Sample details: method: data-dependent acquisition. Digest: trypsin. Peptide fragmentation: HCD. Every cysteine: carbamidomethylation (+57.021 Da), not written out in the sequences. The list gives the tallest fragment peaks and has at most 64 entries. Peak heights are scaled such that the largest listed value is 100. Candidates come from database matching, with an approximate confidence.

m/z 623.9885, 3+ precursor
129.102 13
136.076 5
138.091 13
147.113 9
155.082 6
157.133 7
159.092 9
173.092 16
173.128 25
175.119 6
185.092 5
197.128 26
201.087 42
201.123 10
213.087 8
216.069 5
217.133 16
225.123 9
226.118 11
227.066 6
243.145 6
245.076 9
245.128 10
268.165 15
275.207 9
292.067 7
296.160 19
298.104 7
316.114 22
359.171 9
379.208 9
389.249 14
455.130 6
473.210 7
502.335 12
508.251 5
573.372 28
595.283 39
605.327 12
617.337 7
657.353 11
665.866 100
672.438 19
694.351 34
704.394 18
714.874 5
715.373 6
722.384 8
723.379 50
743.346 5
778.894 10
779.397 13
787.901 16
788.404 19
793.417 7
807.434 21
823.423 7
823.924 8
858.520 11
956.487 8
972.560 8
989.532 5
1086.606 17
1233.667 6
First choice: (pyro)-QLAEDPFNNWVALNKK
Confidence: 99%
Calculated mass: 1868.9421 Da
Error: +0.8 ppm
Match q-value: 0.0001
Order taken from the database: Q1-L2
Peak annotations:
129.102 → y1-H2O+
147.113 → y1+
159.092 → imm(W)
173.092 → int AE-CO
185.092 → int DP-CO
197.128 → a2+
201.087 → int AE
213.087 → int DP
217.133 → int PF-CO
225.123 → b2+
227.066 → int ED-H2O
243.145 → int NK
245.076 → int ED
245.128 → int PF
268.165 → a3+
275.207 → y2+
296.160 → b3+
298.104 → int AED-H2O
316.114 → int AED
359.171 → int PFN
389.249 → y3+
473.210 → int PFNN
502.335 → y4+
573.372 → y5+
617.337 → y10++
657.353 → y11-NH3++
665.866 → y11++
672.438 → y6+
723.379 → y12++
778.894 → y13-H2O++
779.397 → y13-H2O++ iso1
787.901 → y13++
788.404 → y13++ iso1
823.423 → y14++
823.924 → y14++ iso1
858.520 → y7+
972.560 → y8+
1086.606 → y9+
1233.667 → y10+